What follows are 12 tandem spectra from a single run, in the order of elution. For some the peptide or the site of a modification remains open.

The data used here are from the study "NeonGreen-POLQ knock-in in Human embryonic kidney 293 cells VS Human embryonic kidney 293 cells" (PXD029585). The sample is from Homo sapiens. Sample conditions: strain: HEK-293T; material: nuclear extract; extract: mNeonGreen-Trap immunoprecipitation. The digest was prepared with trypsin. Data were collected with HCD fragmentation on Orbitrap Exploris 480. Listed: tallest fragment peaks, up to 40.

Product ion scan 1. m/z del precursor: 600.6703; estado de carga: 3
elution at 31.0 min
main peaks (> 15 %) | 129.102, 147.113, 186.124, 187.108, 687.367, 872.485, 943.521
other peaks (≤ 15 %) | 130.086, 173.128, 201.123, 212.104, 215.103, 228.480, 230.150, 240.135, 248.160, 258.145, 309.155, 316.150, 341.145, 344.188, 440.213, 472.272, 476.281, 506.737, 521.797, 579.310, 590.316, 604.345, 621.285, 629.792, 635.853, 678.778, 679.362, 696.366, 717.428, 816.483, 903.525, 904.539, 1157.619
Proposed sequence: EKKPSNNVSVIQVTTR [highly likely, 90%]
Mods: none; Mass error: -0.6 ppm; From protein: RE1-silencing transcription factor (REST, Q13127); Position in protein: 476-491; Protein's organism: Homo sapiens
Identified fragments:
230.150  a2
240.135  b2-H2O
258.145  b2
476.281  y4
590.316  b11-NH3 2+
604.345  y5
717.428  y6
816.483  y7
903.525  y8

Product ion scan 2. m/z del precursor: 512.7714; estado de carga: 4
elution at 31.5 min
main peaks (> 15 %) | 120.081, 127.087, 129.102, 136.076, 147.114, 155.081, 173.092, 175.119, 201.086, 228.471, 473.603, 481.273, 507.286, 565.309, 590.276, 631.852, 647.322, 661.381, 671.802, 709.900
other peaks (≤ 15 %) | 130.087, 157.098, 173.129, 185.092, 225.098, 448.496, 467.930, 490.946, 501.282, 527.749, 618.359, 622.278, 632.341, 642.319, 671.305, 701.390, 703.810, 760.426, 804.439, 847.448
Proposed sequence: AEGPSSTPSSAAGPRPPRLGR [highly likely, 90%]
Mods: none; Mass error: +0.3 ppm; From protein: Zinc finger protein 580 (ZNF580, Q9UK33); Position in protein: 32-52; Protein's organism: Homo sapiens
Identified fragments:
173.092  a2
175.119  y1
201.086  b2
448.496  y18 4+
473.603  y14 3+
507.286  y15 3+
565.309  y17 3+
661.381  y13 2+
701.390  y14-NH3 2+
709.900  y14 2+
760.426  y15 2+
847.448  y17 2+

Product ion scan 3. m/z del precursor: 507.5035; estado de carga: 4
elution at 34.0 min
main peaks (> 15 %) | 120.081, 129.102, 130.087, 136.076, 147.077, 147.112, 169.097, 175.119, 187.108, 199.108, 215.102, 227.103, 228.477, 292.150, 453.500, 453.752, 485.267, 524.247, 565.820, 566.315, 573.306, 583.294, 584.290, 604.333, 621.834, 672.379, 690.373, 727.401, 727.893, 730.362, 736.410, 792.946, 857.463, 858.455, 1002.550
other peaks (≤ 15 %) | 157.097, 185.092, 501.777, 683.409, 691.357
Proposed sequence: SSPPSAGNSPSSLKFPSSHR [highly likely, 90%]
Mods: none; Mass error: -0.9 ppm; From protein: Krueppel-like factor 3 (KLF3, P57682); Position in protein: 70-89; Protein's organism: Homo sapiens
Identified fragments:
120.081  immonium F
147.077  a2
175.119  y1
292.150  y5 2+
524.247  int PPSAGN
573.306  y10 2+
583.294  y5
621.834  y11 2+
730.362  y6
858.455  y7

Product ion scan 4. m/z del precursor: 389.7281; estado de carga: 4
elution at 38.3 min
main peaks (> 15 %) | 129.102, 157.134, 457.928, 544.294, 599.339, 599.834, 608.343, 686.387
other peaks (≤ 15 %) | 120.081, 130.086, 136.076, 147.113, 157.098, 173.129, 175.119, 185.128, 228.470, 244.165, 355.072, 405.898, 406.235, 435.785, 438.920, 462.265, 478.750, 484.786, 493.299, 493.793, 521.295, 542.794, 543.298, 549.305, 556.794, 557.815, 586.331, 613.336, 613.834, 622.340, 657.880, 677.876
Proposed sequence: ALGVTEDRLRGQLK [almost certain, 99%]
Mods: none; Mass error: -0.6 ppm; From protein: Mitochondrial proton/calcium exchanger protein (LETM1, O95202); Position in protein: 386-399; Protein's organism: Homo sapiens
Identified fragments:
129.102  y1-H2O
130.086  y1-NH3
147.113  y1
157.098  int GV
157.134  a2
185.128  b2
405.898  y10 3+
406.235  y10 3+ iso1
435.785  y7 2+
438.920  y11 3+
457.928  y12 3+
484.786  y8-NH3 2+
493.299  y8 2+
549.305  y9-NH3 2+
557.815  y9 2+
599.339  y10-H2O 2+
599.834  y10-NH3 2+
608.343  y10 2+
657.880  y11 2+
677.876  y12-NH3 2+
686.387  y12 2+

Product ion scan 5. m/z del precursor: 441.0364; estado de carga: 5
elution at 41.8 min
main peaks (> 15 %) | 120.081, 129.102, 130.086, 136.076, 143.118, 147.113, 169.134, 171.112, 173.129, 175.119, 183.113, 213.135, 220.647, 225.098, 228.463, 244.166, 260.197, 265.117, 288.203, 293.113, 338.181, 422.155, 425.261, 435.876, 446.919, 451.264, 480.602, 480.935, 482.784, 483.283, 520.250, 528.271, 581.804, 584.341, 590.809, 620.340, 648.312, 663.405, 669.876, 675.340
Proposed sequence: YEELQVTVGRHGDSLKEIK [highly likely, 90%]
Mods: none; Mass error: -1.4 ppm; From protein: Keratin, type II cytoskeletal 2 epidermal (KRT2, P35908); Position in protein: 375-393; Protein's organism: Homo sapiens
Identified fragments:
129.102  y1-H2O
130.086  y1-NH3
136.076  immonium Y
147.113  y1
260.197  y2
265.117  a2
293.113  b2
422.155  b3
446.919  y12 3+
480.602  y13 3+
480.935  y13 3+ iso1
620.340  y11 2+
669.876  y12 2+
Probable co-eluting peptide: SRFEQFCHLR, 3+, precursor 441.55. Ions: y1 175.119, y2 288.203, y3 425.261, b4 520.250, y4 528.271, b5 648.312, y5 675.340

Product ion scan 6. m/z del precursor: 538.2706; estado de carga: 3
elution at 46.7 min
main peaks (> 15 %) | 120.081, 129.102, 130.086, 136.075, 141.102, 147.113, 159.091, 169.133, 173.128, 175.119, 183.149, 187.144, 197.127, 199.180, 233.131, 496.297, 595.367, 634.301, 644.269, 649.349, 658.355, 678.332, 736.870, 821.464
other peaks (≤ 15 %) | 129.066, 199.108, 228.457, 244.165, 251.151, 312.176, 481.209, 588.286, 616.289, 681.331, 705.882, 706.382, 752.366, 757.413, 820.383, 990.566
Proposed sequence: LHTIEQAWEQETK [highly likely, 90%]
Mods: none; Mass error: +0.4 ppm; From protein: Centrosomal protein of 290 kDa (CEP290, O15078); Position in protein: 1021-1033; Protein's organism: Homo sapiens
Identified fragments:
129.102  y1-H2O
130.086  y1-NH3
147.113  y1
159.091  immonium W
251.151  b2
616.289  y5-H2O
634.301  y5
820.383  y6

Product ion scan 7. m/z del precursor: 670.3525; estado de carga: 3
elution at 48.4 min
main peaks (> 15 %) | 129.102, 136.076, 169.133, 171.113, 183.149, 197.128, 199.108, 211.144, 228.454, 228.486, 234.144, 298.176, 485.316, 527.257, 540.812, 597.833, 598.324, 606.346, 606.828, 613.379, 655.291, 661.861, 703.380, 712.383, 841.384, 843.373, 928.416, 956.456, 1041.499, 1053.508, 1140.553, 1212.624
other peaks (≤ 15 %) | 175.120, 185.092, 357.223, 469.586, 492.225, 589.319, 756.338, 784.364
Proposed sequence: LPEQESLPNDNKDILQR [about even, 60%] or something else [about even, 40%]
Identified fragments:
175.120  y1
183.149  a2
211.144  b2
606.828  y10 2+
1212.624  y10
Probable co-eluting peptide: RSLKQPLEQNQTISPLSTYEESK, 4+, precursor 669.85. Ions: y2 234.144, b3 357.223, b4 485.316, b5 613.379, y5 655.291, y6 756.338, y7 843.373, y8 956.456, y9 1053.508

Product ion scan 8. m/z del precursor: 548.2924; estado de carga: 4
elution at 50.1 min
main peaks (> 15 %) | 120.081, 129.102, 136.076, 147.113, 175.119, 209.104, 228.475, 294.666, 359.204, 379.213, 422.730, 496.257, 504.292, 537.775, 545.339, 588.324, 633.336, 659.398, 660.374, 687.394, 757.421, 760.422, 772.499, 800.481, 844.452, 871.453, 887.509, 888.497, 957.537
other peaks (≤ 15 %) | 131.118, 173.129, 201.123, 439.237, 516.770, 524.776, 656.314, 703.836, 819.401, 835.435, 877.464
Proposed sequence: RVTFEADENENITVVKGIR [highly likely, 90%]
Mods: none; Mass error: -1.6 ppm; From protein: MICOS complex subunit MIC19 (CHCHD3, Q9NX63); Position in protein: 9-27; Protein's organism: Homo sapiens
Identified fragments:
120.081  b2-NH3 2+
175.119  y1
504.292  b4
633.336  b5
772.499  y7
819.401  b7
Probable co-eluting peptide: RVQFGVLSPDELKR, 3+, precursor 548.65. Ions: y4 545.339, b5 588.324, b6 687.394, y6 757.421, b7 800.481, y7 844.452, b8 887.509, y8 957.537

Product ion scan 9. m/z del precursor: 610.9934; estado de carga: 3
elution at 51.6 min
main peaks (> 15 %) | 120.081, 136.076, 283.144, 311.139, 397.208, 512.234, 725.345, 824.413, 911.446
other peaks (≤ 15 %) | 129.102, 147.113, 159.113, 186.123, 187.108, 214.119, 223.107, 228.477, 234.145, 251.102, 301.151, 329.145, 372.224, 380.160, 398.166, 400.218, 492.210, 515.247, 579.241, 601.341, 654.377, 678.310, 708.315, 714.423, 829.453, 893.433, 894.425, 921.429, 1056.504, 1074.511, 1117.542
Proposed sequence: VRPCVVYGGADIGQQIR [highly likely, 90%]
Mods: none; Mass error: +0.7 ppm
Identified fragments:
120.081  b2-NH3 2+
136.076  immonium Y
400.218  b7-H2O 2+
601.341  y5
654.377  b6
714.423  y6
829.453  y7
1117.542  b11
Probable co-eluting peptide: FYSVNVDYSK, 2+, precursor 611.29. Ions: y1 147.113, y2 234.145, b2 311.139, y3 397.208, y4 512.234, y6 725.345, y7 824.413, y8 911.446, y9 1074.511

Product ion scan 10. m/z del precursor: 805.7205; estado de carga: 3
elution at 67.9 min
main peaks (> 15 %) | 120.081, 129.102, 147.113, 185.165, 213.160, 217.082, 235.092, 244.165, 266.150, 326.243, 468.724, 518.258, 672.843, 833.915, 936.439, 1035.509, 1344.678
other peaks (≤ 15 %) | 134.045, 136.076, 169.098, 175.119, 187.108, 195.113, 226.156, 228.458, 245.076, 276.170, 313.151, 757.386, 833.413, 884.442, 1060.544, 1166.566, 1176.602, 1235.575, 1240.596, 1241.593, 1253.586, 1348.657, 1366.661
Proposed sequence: VLLVKDIYDKDNYELDEDTD [about even, 60%] or something else [about even, 40%]
Identified fragments:
134.045  y1
136.076  immonium Y
185.165  a2
213.160  b2
217.082  y2-H2O
235.092  y2
326.243  b3

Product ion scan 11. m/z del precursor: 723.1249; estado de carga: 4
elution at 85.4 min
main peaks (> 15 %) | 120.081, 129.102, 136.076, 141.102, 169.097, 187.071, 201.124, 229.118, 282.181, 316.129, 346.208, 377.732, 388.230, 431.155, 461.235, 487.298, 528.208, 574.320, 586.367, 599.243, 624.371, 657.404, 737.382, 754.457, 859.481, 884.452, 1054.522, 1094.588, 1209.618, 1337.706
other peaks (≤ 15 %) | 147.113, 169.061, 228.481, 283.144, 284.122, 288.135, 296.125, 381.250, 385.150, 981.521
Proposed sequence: DLAQDEAVWLERGPLEPSEPAVVAAAR [about even, 60%] or something else [about even, 40%]
Identified fragments:
201.124  a2
229.118  b2
377.732  y8 2+
388.230  y4
487.298  y5
586.367  y6
657.404  y7
754.457  y8
Probable co-eluting peptide: EGFDPAIVKDPLFYLDAQK, 3+, precursor 722.71. Ions: y1 147.113, b2 187.071, y3 346.208, y4 461.235, y5 574.320, y6 737.382, y7 884.452, y9 1094.588, y10 1209.618, y11 1337.706

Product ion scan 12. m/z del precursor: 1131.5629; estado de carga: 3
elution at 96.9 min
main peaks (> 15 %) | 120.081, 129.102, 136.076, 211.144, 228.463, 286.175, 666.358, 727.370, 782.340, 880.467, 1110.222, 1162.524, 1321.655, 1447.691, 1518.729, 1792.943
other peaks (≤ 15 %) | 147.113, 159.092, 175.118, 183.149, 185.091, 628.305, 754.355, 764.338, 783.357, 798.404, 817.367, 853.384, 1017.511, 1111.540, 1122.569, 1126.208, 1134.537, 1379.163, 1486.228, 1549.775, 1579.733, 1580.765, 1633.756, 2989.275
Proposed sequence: FEMEQNLRQGVDADINGLRQVLDNLTM[+15.9949]EK [about even, 60%] or something else [about even, 40%]
Identified fragments:
120.081  immonium F
129.102  y1-H2O
147.113  y1
817.367  b14 2+
880.467  y15 2+
1110.222  parent-CH4SO 3+
1321.655  b23 2+
1447.691  b12
1518.729  b13
1549.775  y27-H2O 2+
1633.756  b14